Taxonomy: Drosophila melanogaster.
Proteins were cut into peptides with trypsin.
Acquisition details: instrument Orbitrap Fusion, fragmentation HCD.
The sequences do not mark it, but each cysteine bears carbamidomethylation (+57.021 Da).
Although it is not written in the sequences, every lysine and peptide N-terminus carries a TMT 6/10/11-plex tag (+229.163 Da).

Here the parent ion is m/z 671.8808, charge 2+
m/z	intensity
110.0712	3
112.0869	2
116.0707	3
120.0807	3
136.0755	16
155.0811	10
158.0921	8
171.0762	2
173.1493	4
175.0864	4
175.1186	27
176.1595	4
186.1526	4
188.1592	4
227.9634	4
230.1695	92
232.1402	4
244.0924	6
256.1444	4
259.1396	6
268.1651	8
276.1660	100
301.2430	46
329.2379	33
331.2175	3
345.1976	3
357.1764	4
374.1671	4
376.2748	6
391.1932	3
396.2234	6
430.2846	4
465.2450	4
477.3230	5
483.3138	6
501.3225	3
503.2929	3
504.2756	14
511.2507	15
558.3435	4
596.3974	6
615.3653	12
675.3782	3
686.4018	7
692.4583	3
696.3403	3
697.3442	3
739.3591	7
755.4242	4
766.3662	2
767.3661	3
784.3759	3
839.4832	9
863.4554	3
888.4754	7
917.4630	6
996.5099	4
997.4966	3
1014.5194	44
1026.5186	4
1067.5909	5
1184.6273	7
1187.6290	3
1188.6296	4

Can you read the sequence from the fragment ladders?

The precursor m/z of 671.8808 at charge 2+ translates to a neutral mass of 1341.747 Da.

y-ion ladder, read starting at the C-terminus, from H2O plus a proton (19.018):
y1 175.1186: +156.1008 = R
y2 276.1660: +101.0474 = T
y3 391.1932: +115.0272 = D
y4 504.2756: +113.0824 = L/I
y? 917.4630: +413.1874 = a gap of unknown composition
y? 1014.5194: +97.0564 = P
From the last y ion to the intact peptide (MH+): 328.23 = V with the terminal +229.16

From the N-terminus, the b series, with one proton (1.007) as its origin:
b1 329.2379: +328.2306 = V with the terminal +229.16
b3 483.3138: +154.0759 = a gap that fits G + P (order open)
b4 596.3974: +113.0836 = L/I
b6 839.4832: +243.0858 = a gap that fits D + Q, or E + N, or G + W (order open)
b8 1067.5909: +228.1077 = a gap that fits D + L/I, or E + V, or M + P (order open)
The whole peptide (MH+ - H2O) lies 257.15 above the last b ion, matching a gap that fits R + T (order open)

From b 483.3138, y 917.4630 and the neutral mass: 57.02 = G

So far the sequence reads VPGL{243.0858}LDTR, with masses in place of the unread parts. L is written for L/I.

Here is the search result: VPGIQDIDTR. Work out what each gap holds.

Gap 243.0858 -> QD (243.086)
Its calculated mass is 1341.746 Da, and the precursor gives 1341.747.

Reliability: high
Fragment assignments: 276.17 -> y2; 230.17 -> cleaved tag; 301.24 -> a1; 1014.52 -> y9; 329.24 -> b1; 175.12 -> y1; 511.25 -> internal-PGIQD; 504.28 -> y4; 155.08 -> internal-PG; 839.48 -> b6; 158.09 -> y1-NH3; 268.17 -> internal-PGI; 396.22 -> internal-PGIQ; 917.46 -> y8; 483.31 -> b3; 259.14 -> y2-NH3; 244.09 -> internal-QD; 596.40 -> b4; 1067.59 -> b8; 996.51 -> y9-H2O; 357.18 -> internal-IQD; 374.17 -> y3-NH3; 997.50 -> y9-NH3; 391.19 -> y3; 112.09 -> imm. R-NH3